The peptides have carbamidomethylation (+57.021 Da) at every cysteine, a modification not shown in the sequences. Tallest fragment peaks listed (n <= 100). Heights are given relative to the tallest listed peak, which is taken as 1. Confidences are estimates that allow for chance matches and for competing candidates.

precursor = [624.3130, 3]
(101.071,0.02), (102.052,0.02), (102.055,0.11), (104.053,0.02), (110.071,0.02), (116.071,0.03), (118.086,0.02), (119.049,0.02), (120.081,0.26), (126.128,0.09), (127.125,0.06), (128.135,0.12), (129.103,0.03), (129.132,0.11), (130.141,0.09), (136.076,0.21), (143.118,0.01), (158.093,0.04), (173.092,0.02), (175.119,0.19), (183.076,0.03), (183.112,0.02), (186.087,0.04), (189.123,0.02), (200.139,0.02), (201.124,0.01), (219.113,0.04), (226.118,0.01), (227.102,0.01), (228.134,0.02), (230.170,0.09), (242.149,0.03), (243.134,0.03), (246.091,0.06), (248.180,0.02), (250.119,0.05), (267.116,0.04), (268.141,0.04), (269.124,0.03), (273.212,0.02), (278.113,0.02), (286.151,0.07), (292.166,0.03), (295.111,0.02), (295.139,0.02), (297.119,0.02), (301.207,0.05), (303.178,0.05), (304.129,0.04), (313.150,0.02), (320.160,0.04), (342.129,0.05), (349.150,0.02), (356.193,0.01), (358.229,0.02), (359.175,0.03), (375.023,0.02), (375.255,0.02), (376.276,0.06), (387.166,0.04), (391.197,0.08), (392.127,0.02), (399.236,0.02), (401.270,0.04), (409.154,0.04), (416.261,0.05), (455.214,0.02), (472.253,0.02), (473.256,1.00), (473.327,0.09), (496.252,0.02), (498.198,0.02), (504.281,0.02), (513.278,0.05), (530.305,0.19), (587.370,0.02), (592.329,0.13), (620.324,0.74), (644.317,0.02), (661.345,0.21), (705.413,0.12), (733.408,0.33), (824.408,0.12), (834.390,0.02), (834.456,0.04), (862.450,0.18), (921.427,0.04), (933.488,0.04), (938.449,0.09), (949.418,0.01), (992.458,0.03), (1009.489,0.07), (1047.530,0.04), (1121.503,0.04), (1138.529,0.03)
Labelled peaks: 175.119 [y1 +R] | 303.178 [y2 +Q] | 416.261 [y3 +L] | 530.305 [y4 +N] | 661.345 [y5 +M] | 824.408 [y6 +Y] | 938.449 [y7 +N] | 1009.489 [y8 +A] | 1138.529 [y9 +E] | 158.093 [y1-NH3] | 286.151 [y2-NH3] | 399.236 [y3-NH3] | 513.278 [y4-NH3] | 644.317 [y5-NH3] | 921.427 [y7-NH3] | 992.458 [y8-NH3] | 1121.503 [y9-NH3] | 349.150 [ANY internal] | 356.193 [NLQ internal] | 359.175 [MNL internal] | 409.154 [NYM internal] | 101.071 [immonium Q] | 102.055 [immonium E] | 104.053 [immonium M] | 120.081 [immonium F] | 136.076 [immonium Y]
Candidate peptides:
* TKAGDFLEANYMNLQR (prob. 90%)
Mass error: +6.9 ppm | Matched intensity: 30% | Protein: Complement C3 (C3, P01024) | Neutral mass: 1869.917 Da | Stretches of unproven order: T1-L7

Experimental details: Species: Homo sapiens. Conditions of this sample: material: induced sputum supernatant. Fragmented by HCD.